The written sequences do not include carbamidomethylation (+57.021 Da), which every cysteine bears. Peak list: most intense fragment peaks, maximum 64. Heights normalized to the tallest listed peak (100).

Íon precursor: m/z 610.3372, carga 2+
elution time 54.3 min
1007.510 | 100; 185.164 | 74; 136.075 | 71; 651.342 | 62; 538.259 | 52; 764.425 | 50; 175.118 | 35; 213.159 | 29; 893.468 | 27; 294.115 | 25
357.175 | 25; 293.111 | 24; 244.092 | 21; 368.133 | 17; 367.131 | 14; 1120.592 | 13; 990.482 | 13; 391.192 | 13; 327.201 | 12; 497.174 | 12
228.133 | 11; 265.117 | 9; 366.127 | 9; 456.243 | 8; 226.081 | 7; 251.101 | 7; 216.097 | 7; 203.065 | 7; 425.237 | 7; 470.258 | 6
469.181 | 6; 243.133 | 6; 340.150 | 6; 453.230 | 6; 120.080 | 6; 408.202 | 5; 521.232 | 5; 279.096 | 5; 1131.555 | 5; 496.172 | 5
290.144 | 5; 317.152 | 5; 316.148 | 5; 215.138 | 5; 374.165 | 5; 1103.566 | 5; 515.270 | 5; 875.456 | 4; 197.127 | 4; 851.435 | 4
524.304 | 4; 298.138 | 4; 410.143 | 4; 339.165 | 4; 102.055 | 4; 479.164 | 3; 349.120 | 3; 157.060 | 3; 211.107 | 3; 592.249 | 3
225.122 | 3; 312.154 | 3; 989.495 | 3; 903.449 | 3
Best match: VLNELLFTDR
Probability: 99%
Also possible: nothing close
Explained intensity: 68%
Cleavages seen: 9 of 9
Residues whose order the peaks leave open: none
Marked peaks: 102.055 immonium E, 120.080 immonium F, 175.118 y1, 185.164 a2, 213.159 b2, 215.138 int EL-CO, 216.097 int NE-CO, 225.122 int EL-H2O, 226.081 int NE-H2O, 228.133 int LN, 243.133 int EL, 244.092 int NE, 290.144 y2, 327.201 b3, 339.165 int LNE-H2O, 357.175 int LNE, 374.165 y3-NH3, 391.192 y3, 456.243 b4, 470.258 int LNEL, 521.232 y4-NH3, 538.259 y4, 651.342 y5, 764.425 y6, 875.456 y7-H2O, 893.468 y7, 989.495 y8-H2O, 990.482 y8-NH3, 1007.510 y8, 1103.566 y9-NH3, 1120.592 y9

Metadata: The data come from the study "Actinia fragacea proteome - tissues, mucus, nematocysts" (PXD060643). Origin (species): Actinia fragacea. Enzyme used for proteolysis: trypsin. MS instrument: Q Exactive HF.